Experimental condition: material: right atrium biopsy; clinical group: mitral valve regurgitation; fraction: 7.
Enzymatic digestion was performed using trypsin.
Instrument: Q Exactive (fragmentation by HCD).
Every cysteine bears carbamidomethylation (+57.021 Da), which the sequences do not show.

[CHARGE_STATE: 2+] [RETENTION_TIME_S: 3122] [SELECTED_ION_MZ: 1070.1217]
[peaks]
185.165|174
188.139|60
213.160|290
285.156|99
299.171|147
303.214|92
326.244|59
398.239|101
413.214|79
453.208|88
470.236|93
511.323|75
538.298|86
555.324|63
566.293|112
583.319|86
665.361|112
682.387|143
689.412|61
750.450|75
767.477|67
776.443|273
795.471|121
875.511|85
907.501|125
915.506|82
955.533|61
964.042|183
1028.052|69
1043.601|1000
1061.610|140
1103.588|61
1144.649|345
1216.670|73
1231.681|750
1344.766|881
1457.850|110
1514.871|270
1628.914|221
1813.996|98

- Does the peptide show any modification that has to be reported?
  Nope.

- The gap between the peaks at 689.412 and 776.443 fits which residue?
  Taking the difference yields 87.031, in agreement with serine (S), residue mass 87.032.

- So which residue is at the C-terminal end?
  That is lysine (K).

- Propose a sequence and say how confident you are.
  LVIGQNGILSTPAVSCIIRK [confident, 99%]

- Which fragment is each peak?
  y9: 1043.60
y12: 1344.77
y11: 1231.68
y10: 1144.65
b2: 213.16
y6: 776.44
y14: 1514.87
y15: 1628.91
y18++: 964.04
a2: 185.17
internal IGQ: 299.17
b7: 682.39
precursor-NH3++: 1061.61
y17++: 907.50
b8: 795.47
b7-NH3: 665.36
y13: 1457.85
internal VIGQ: 398.24
internal NGI: 285.16
y17: 1814.00
y2: 303.21
y7: 875.51
internal IGQN: 413.21
b5: 511.32
a8: 767.48
y5: 689.41
y18-NH3++: 955.53
b3: 326.24